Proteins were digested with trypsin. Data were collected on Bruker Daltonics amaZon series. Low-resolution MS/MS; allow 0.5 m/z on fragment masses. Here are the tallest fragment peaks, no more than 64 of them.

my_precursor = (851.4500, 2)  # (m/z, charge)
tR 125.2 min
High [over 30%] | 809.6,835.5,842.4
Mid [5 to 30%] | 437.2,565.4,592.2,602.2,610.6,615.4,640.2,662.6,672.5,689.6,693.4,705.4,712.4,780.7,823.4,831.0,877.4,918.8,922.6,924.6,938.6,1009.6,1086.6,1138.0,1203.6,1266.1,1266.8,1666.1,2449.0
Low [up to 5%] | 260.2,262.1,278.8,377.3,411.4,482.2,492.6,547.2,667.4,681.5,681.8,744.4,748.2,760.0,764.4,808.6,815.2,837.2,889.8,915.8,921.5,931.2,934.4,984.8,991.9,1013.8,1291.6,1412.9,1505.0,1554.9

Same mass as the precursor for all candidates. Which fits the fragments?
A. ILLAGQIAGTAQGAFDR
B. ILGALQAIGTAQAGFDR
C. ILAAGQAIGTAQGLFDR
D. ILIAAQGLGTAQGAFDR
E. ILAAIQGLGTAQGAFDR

D (ILIAAQGLGTAQGAFDR).

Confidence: 99%
Annotated peaks: b4 at 411.4, y3 at 437.2, b5 at 482.2, y5 at 565.4, b6-H2O at 592.2, b6 at 610.6, b7 at 667.4, y14²⁺ at 681.8, y6 at 693.4, y7 at 764.4, b8 at 780.7, a9 at 809.6, p-H2O²⁺ at 842.4, b10-NH3 at 921.5, y9 at 922.6, b10 at 938.6, b11 at 1009.6, b12 at 1138.0, y12-NH3 at 1203.6, y13 at 1291.6, b15 at 1412.9